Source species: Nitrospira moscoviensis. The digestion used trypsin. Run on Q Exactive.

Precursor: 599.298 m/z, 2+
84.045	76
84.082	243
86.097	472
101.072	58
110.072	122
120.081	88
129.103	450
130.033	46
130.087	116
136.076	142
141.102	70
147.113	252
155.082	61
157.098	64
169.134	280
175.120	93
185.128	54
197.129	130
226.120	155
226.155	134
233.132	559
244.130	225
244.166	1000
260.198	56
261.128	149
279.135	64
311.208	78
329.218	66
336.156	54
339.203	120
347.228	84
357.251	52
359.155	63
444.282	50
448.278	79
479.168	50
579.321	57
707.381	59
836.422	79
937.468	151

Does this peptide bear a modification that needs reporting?
Yes, the peptide carries oxidation on M1.

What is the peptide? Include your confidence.
M(ox)LTEQMTSLK, secure

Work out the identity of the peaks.
233.132 -> a2 | 86.097 -> imm. L/I | 129.103 -> y1-H2O | 147.113 -> y1 | 84.082 -> imm. K-NH3 | 937.468 -> y8 | 261.128 -> b2 | 197.129 -> b2-CH4SO | 130.087 -> y1-NH3 | 347.228 -> y3 | 836.422 -> y7 | 448.278 -> y4 | 84.045 -> imm. E-H2O | 329.218 -> y3-H2O | 359.155 -> internal-TEQ | 707.381 -> y6 | 101.072 -> imm. Q | 579.321 -> y5 | 260.198 -> y2

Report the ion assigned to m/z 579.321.
The peak at m/z 579.321 is assigned to y5, which represents the last 5 residues (MTSLK), charge 1+.

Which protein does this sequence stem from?
ATP-dependent zinc metalloprotease FtsH (ftsH, A0A0K2GB75), residues 563 to 572.

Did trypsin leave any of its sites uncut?
There are none.